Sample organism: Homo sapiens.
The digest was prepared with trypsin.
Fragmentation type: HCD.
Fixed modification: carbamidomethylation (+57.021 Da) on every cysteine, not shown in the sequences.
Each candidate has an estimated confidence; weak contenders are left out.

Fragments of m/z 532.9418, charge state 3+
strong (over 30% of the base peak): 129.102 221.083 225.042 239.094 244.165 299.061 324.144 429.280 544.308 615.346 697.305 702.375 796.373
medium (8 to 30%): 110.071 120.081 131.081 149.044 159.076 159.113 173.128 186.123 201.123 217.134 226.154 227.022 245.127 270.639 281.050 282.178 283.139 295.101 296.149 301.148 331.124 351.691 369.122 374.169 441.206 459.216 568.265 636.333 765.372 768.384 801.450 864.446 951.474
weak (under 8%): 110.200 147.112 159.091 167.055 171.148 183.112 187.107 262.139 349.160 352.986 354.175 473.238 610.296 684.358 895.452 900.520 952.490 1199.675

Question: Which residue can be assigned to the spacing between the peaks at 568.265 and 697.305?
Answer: The match is glutamine (Q) with deamidation: gap 129.040, residue mass 129.043.

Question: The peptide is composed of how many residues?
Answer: Number of residues: 14.

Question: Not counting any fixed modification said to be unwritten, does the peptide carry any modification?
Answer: Affirmative: deamidation on Q5.

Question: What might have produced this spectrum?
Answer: HWPFQ[Deamidated]VVSEGGKPK [98%]

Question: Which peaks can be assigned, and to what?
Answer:
147.112,y1
244.165,y2
429.280,y4
615.346,y6
702.375,y7
351.691,y7^2+
801.450,y8
900.520,y9
324.144,b2
568.265,b4
697.305,b5
349.160,b5^2+
796.373,b6
895.452,b7
129.102,y1-H2O
226.154,y2-H2O
684.358,y7-H2O
296.149,a2
768.384,a6
159.113,int VS-CO
186.123,int GK
187.107,int VS
217.134,int PF-CO
245.127,int PF
331.124,int SEGG
374.169,int PFQ[Deamidated]
473.238,int PFQ[Deamidated]V
110.071,immonium H
120.081,immonium F
159.091,immonium W